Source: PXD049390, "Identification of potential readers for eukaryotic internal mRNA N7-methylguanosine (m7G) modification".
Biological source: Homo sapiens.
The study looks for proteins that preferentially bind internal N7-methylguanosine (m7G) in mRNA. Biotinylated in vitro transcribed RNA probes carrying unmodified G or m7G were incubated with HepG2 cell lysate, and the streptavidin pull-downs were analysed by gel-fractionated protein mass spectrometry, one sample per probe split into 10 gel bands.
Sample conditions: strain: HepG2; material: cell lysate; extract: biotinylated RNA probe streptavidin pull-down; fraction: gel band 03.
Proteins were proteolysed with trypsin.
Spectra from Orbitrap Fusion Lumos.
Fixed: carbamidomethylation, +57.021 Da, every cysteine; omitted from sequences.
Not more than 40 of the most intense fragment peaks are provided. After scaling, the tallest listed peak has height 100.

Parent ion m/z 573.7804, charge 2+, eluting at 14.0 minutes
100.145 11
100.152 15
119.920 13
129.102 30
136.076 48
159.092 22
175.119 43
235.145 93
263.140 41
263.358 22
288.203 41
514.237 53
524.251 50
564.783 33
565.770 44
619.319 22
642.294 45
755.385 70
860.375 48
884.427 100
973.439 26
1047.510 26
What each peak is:
* 175.119 = y1 +R
* 514.237 = y4 +SHD
* 642.294 = y5 +Q
* 755.385 = y6 +L
* 884.427 = y7 +E
* 524.251 = y8(2+) +Y
* 263.140 = b2 +VY
* 235.145 = a2
* 564.783 = prec-H2O(2+)
* 136.076 = immonium Y
Candidate: VYELQSHDR
Match probability: 0.99
Lower-ranked matches: nothing close
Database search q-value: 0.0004
Species: Homo sapiens
Observed mass: 1145.546 Da
Order taken from the database: S6-D8